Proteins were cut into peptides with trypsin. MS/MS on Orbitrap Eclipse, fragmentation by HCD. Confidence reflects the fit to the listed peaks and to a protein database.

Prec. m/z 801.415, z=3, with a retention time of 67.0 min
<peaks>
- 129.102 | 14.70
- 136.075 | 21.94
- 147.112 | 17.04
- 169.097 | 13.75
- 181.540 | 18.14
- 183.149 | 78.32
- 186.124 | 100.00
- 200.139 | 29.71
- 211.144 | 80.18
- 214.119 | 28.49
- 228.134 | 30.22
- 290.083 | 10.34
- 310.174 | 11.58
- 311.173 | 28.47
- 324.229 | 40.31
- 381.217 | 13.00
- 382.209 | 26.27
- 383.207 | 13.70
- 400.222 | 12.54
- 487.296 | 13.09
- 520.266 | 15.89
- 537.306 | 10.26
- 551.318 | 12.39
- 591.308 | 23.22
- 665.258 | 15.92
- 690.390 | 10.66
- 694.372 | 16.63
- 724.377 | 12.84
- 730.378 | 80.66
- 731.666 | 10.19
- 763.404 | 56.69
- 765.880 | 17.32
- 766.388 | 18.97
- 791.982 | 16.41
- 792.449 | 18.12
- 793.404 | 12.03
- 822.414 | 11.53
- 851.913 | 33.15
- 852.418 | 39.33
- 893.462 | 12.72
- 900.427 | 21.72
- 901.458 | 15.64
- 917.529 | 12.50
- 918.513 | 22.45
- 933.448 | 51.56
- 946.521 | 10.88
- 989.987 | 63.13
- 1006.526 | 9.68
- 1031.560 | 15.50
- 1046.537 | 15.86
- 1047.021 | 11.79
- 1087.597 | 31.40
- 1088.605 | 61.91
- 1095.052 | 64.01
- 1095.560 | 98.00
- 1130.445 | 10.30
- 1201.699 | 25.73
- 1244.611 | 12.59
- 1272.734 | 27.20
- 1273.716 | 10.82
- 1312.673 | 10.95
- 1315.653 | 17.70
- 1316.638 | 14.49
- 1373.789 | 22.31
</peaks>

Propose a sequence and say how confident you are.
NVPILYTASQACLQHPDVAAYK (confidence 0.99)

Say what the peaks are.
147.112: y1, 310.174: y2, 381.217: y3, 551.318: y5, 763.404: y7, 382.209: y7(2+), 1244.611: y11, 1315.653: y12, 765.880: y14(2+), 851.913: y16(2+), 933.448: y17(2+), 989.987: y18(2+), 1046.537: y19(2+), 1095.052: y20(2+), 730.378: y20(3+), 214.119: b2, 311.173: b3, 1087.597: b10, 1047.021: b20(2+), 129.102: y1-H2O, 186.124: a2, 324.229: internal PIL, 487.296: internal PILY, 136.075: immonium Y, 766.388: y14(2+)+i, 852.418: y16(2+)+i, 1095.560: y20(2+)+i